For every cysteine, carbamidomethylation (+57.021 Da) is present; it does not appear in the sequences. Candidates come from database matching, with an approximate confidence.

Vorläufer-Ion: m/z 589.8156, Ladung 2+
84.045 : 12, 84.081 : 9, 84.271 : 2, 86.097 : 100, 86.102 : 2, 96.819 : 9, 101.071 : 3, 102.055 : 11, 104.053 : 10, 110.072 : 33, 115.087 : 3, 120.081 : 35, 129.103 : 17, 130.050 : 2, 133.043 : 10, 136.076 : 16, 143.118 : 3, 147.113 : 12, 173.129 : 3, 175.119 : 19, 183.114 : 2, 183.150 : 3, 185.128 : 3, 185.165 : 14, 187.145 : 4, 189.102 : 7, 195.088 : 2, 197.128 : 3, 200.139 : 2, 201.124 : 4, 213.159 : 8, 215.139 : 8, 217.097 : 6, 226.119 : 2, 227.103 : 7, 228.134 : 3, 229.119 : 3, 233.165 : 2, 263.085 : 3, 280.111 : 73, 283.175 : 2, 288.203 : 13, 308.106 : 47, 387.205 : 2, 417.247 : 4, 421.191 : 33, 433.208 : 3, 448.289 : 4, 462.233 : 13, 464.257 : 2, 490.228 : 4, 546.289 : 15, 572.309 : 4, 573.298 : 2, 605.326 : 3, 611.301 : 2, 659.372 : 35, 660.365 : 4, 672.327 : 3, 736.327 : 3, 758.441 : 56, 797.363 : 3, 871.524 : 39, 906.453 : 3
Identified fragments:
84.045 → immonium E-H2O
86.097 → immonium L/I
102.055 → immonium E
120.081 → immonium F
133.043 → a1
175.119 → y1
185.165 → int. IV-CO
213.159 → int. IV
280.111 → a2
288.203 → y2
308.106 → b2
417.247 → y3
421.191 → b3
546.289 → y4
659.372 → y5
758.441 → y6
871.524 → y7
What it could be:
1. CFIVLEELR	0.99
Modified residues: only the fixed ones
Formula: C53H87N13O15S
Mass error: +0.1 ppm
Intensity explained: 68%
Bond coverage: 7 of 8
From protein: Uncharacterized protein YjcZ (yjcZ, P39267)
Residues: 168-176
Precursor neutral mass: 1177.617 Da
Order taken from the database: C1-F2

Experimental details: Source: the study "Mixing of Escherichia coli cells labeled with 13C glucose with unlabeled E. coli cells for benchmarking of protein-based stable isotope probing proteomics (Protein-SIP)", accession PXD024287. The sample was sourced from Escherichia coli. Sample conditions: strain: K-12; material: cell pellet; medium: M9 minimal medium with glucose. Protease: trypsin. Instrument and fragmentation method: Q Exactive Plus, HCD.